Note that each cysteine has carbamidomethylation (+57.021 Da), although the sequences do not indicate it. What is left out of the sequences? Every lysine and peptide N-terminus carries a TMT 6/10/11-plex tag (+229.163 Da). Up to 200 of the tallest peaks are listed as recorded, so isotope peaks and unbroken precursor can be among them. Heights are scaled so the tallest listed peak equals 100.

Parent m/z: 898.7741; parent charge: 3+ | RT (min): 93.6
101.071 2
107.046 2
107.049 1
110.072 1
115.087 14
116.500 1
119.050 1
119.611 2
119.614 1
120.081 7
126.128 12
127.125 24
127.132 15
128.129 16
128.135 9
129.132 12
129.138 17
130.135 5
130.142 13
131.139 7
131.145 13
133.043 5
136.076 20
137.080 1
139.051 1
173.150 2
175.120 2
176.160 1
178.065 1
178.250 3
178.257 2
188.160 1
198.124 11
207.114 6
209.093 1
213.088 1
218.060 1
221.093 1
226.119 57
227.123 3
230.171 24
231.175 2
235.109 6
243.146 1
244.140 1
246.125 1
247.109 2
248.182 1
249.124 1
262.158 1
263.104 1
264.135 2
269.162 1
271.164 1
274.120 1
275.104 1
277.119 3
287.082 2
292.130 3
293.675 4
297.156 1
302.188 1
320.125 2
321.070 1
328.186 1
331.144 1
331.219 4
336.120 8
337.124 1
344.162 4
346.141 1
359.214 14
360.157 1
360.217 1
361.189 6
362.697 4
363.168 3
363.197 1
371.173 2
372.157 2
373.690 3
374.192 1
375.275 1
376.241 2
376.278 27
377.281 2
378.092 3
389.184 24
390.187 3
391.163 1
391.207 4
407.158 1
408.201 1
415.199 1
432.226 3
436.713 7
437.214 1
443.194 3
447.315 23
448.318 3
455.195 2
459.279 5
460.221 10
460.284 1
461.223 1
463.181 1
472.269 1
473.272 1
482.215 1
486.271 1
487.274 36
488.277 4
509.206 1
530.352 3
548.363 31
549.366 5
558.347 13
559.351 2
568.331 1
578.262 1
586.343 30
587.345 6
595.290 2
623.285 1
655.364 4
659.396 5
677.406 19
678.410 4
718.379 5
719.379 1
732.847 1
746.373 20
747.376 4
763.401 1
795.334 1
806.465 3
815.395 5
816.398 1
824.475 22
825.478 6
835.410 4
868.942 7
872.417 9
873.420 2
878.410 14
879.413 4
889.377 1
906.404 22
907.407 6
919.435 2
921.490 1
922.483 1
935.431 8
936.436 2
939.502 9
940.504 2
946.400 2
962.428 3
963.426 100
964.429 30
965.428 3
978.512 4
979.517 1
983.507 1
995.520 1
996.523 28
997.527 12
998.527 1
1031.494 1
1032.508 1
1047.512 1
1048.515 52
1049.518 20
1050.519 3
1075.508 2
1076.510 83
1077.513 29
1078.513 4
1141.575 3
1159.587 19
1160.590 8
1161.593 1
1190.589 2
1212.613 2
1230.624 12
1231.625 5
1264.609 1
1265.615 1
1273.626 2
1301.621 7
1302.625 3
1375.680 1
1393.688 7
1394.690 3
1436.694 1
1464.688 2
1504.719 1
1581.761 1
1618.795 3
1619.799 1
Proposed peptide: EQVCCGLPQYAYGDFETAK 99%
Molecular formula: C113[13C]8H182N26[15N]2O37S2 | Theoretical neutral mass: 2693.2871 Da | Intensity explained: 87% | Cleavages seen: 17 of 18 | Source protein: Glycolate oxidase iron-sulfur subunit (Dhaf_4384, B8FVI7) | Residues: 207-225 | Taxon: Desulfitobacterium hafniense | Order taken from the database: P8-Q9
Annotated peaks: Q immonium 101.071, F immonium 120.081, tag reporter 126.128, tag reporter 127.125, tag reporter 127.132, tag reporter 128.129, tag reporter 128.135, tag reporter 129.132, tag reporter 129.138, tag reporter 130.135, tag reporter 130.142, tag reporter 131.139, tag reporter 131.145, C(cam) immonium 133.043, Y immonium 136.076, Y immonium 13C 137.080, PQ-CO internal 198.124, YA-CO internal 207.114, CG internal 218.060, YG internal 221.093, PQ internal 226.119, PQ internal 13C 227.123, tag ion 230.171, tag ion 13C 231.175, YA internal 235.109, FE-CO internal 249.124, DF internal 263.104, QY-CO internal 264.135, FE internal 277.119, QY internal 292.130, GDF internal 320.125, CC internal 321.070, CGL internal 331.144, a1 331.219, YGD internal 336.120, YGD internal 13C 337.124, b1 359.214, b1 13C 360.217, QYA internal 363.168, y1 376.278, y1 13C 377.281, CCG internal 378.092, PQY internal 389.184, PQY internal 13C 390.187, AYGD internal 407.158, y2 447.315, y2 13C 448.318, YAYG internal 455.195, a2 459.279, PQYA internal 460.221, a2 13C 460.284, PQYA internal 13C 461.223, b2 487.274, b2 13C 488.277, y3-H2O 530.352, y3 548.363, y3 13C 549.366, a3 558.347, a3 13C 559.351, b3-H2O 568.331, b3 586.343, b3 13C 587.345, PQYAY internal 623.285, y4-H2O 659.396, y4 677.406, y4 13C 678.410, a4 718.379, a4 13C 719.379, b4 746.373, b4 13C 747.376, y5-H2O 806.465, y5 824.475, y5 13C 825.478, a5 878.410, a5 13C 879.413, b5-NH3 889.377, b5 906.404, b5 13C 907.407, y6-H2O 921.490, a6 935.431, a6 13C 936.436, y6 939.502, y6 13C 940.504, b6-NH3 946.400, b6 963.426, b6 13C 964.429, b6 13C2 965.428, y7-H2O 978.512, y7-H2O 13C 979.517, y7 996.523, y7 13C 997.527, y7 13C2 998.527, a7 1048.515, a7 13C 1049.518, a7 13C2 1050.519, b7 1076.510, b7 13C 1077.513, b7 13C2 1078.513, y8-H2O 1141.575, y8 1159.587, y8 13C 1160.590, y8 13C2 1161.593, y9-H2O 1212.613, y9 1230.624, y9 13C 1231.625, a9 1273.626, b9 1301.621, b9 13C 1302.625, y10-H2O 1375.680, y10 1393.688, y10 13C 1394.690, a10 1436.694, b10 1464.688, y11-NH3 1504.719, y12 1618.795, y12 13C 1619.799

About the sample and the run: Sample species: Desulfitobacterium hafniense DCB-2. Conditions of this sample: strain: DCB-2; material: cells; extract: OFF-Gel peptide fraction; fraction: 01. Cleaved with trypsin. Run on Orbitrap Fusion Lumos, fragmented with HCD.